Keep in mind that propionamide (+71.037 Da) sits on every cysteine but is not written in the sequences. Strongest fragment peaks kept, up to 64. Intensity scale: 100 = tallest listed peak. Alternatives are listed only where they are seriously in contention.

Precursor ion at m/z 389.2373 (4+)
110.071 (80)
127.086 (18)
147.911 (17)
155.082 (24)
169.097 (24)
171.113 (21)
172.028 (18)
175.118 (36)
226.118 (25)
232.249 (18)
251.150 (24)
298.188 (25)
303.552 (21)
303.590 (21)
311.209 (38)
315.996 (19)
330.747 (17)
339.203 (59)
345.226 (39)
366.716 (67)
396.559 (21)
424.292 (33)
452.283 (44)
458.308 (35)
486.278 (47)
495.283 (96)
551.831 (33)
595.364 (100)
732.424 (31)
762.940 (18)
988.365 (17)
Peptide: LGPALLGSLHHLGLR 0.99
Monoisotopic mass: 1552.9202 Da
Precursor mass error: -0.1 ppm
Share of listed intensity explained: 83%
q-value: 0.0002
Species: Bos taurus
Matched peaks:
110.071 (80) [H immonium]
127.086 (18) [int(GP-CO)]
147.911 (17) [n/a]
155.082 (24) [int(GP)]
169.097 (24) [int(PA)]
171.113 (21) [b2]
172.028 (18) [n/a]
175.118 (36) [y1]
226.118 (25) [int(GPA)]
232.249 (18) [n/a]
251.150 (24) [int(LH)]
298.188 (25) [y5²⁺]
303.552 (21) [n/a]
303.590 (21) [n/a]
311.209 (38) [a4]
315.996 (19) [n/a]
330.747 (17) [n/a]
339.203 (59) [b4]
345.226 (39) [y3]
366.716 (67) [y6²⁺]
396.559 (21) [n/a]
424.292 (33) [a5]
452.283 (44) [b5]
458.308 (35) [y4]
486.278 (47) [y9-H2O²⁺]
495.283 (96) [y9²⁺]
551.831 (33) [y10²⁺]
595.364 (100) [y5]
732.424 (31) [y6]
762.940 (18) [n/a]
988.365 (17) [n/a]

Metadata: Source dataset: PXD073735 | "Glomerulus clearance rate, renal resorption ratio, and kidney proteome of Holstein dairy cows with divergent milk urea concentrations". The sample comes from Bos taurus. Protease used: trypsin. Source instrument: Q Exactive HF.